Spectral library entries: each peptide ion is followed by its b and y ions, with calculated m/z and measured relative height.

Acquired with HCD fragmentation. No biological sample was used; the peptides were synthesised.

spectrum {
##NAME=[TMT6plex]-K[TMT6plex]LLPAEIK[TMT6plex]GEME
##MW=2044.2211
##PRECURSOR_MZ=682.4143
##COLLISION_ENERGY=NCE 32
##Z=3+
mz;norm. int.;annotation
148.060;3.0;y(1)
279.101;4.0;y(2)
294.218;6.0;b(1)(2+)
350.760;31.0;b(2)(2+)
407.302;100.0;b(3)(2+)
455.828;3.0;b(4)(2+)
491.347;9.0;b(5)(2+)
555.868;16.0;b(6)(2+)
587.428;4.0;b(1)
612.410;5.0;b(7)(2+)
616.823;7.0;y(9)(2+)
700.512;5.0;b(2)
791.039;4.0;b(8)(2+)
813.596;9.0;b(3)
819.550;1.0;b(9)(2+)
822.423;8.0;y(5)
884.071;4.0;b(10)(2+)
935.507;6.0;y(6)
1064.550;3.0;y(7)
1110.729;1.0;b(6)
1135.587;3.0;y(8)
1232.639;26.0;y(9)
1345.724;1.0;y(10)
}

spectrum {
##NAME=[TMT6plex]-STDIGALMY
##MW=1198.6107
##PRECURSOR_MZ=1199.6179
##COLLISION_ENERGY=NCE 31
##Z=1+
mz;norm. int.;annotation
313.122;1.0;y(2)
317.202;7.0;b(1)
418.250;6.0;b(2)
533.277;100.0;b(3)
646.361;27.0;b(4)
703.382;41.0;b(5)
774.419;79.0;b(6)
887.504;60.0;b(7)
1018.544;24.0;b(8)
}

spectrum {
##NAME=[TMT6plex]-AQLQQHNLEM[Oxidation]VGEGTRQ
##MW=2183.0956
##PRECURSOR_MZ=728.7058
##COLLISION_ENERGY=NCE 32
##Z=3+
mz;norm. int.;annotation
147.076;2.0;y(1)
301.207;3.0;b(1)
303.178;2.0;y(2)
404.225;2.0;y(3)
429.266;14.0;b(2)
461.247;17.0;y(4)
468.267;38.0;b(6)(2+)
525.288;100.0;b(7)(2+)
542.350;16.0;b(3)
581.830;42.0;b(8)(2+)
590.289;5.0;y(5)
646.351;41.0;b(9)(2+)
647.311;39.0;y(6)
670.409;32.0;b(4)
693.825;12.0;y(12)(2+)
719.869;24.0;b(10)(2+)
746.379;22.0;y(7)
757.854;1.0;y(13)(2+)
769.403;9.0;b(11)(2+)
797.914;3.0;b(12)(2+)
798.467;53.0;b(5)
862.435;5.0;b(13)(2+)
878.426;1.0;y(15)(2+)
890.946;1.0;b(14)(2+)
893.415;15.0;y(8)
935.526;8.0;b(6)
942.455;1.0;y(16)(2+)
1022.457;18.0;y(9)
1049.569;2.0;b(7)
1135.541;14.0;y(10)
1249.584;14.0;y(11)
1291.696;1.0;b(9)
1386.643;3.0;y(12)
}